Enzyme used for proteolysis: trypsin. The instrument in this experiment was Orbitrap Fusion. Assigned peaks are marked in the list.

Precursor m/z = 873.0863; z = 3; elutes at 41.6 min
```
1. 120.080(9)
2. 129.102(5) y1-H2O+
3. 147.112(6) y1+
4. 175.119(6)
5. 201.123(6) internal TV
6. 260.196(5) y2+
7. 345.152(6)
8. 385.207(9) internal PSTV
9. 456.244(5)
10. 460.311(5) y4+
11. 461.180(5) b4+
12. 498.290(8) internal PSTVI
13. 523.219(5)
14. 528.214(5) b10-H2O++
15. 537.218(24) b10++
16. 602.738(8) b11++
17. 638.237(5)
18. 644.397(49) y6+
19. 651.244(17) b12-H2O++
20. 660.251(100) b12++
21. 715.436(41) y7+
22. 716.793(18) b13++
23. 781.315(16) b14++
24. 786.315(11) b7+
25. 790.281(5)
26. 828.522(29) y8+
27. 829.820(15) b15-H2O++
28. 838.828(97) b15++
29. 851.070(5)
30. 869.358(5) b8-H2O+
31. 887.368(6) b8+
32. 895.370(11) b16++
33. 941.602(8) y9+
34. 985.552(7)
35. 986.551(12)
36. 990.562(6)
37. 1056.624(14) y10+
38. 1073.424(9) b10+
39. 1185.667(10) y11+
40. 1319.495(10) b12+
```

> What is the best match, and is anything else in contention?
(pyro)-QPDHSTHTGEMDLEDLIAPSTVIK (99%)

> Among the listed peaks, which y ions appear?
y1, y2, y4, y6, y7, y8, y9, y10 and y11.

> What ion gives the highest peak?
m/z 660.251 is b12++: the first 12 residues (QPDHSTHTGEMD), charge 2+.

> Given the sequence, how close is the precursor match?
The m/z calculates to 873.0865, so the error is -0.3 ppm.

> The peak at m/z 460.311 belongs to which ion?
The ion observed at m/z 460.311 is y4+. It represents the last 4 residues (TVIK), charge 1+.